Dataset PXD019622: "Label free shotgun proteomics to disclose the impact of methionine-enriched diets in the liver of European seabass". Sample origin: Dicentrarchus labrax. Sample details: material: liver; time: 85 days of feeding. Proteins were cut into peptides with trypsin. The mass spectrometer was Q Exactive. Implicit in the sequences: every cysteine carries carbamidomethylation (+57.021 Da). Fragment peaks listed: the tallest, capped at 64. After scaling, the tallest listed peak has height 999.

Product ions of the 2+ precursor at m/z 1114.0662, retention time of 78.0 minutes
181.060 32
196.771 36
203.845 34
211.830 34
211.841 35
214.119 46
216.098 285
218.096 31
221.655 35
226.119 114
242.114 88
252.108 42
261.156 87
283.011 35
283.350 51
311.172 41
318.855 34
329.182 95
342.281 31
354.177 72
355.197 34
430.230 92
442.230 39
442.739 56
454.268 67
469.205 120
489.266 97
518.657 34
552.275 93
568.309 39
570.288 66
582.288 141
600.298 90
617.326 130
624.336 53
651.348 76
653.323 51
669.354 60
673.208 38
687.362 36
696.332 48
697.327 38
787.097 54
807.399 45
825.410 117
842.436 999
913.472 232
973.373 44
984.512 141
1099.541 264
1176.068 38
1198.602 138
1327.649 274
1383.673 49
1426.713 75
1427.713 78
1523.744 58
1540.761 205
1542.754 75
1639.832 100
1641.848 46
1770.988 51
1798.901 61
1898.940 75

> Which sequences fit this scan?
SQLTGTVNVEVDAAPQQDLNK
Conf.: very high, 99%

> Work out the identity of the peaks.
- 842.436: y7
- 216.098: b2
- 1327.649: y12
- 1099.541: y10
- 913.472: y8
- 1540.761: y14
- 984.512: y9
- 582.288: internal PQQDL
- 1198.602: y11
- 617.326: y5
- 469.205: internal PQQD
- 825.410: y7-17
- 226.119: internal PQ
- 1639.832: y15
- 489.266: y4
- 329.182: b3
- 430.230: b4
- 600.298: y5-17
- 261.156: y2
- 1427.713: y13 M+1
- 1898.940: y18
- 1426.713: y13
- 354.177: internal PQQ
- 570.288: b6-18
- 669.354: b7-18
- 1523.744: y14-17
- 696.332: internal PQQDLN
- 214.119: internal VN
- 311.172: b3-18
- 442.230: internal VNVE
- 687.362: b7

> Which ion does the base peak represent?
m/z 842.436 = y7; the last 7 residues (PQQDLNK), charge 1+.

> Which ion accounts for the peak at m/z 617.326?
The peak at m/z 617.326 comes from y5, that is, the last 5 residues (QDLNK), charge 1+.

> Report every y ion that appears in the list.
y2, y4, y5, y7, y8, y9, y10, y11, y12, y13, y14, y15 and y18.

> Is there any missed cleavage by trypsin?
No missed sites.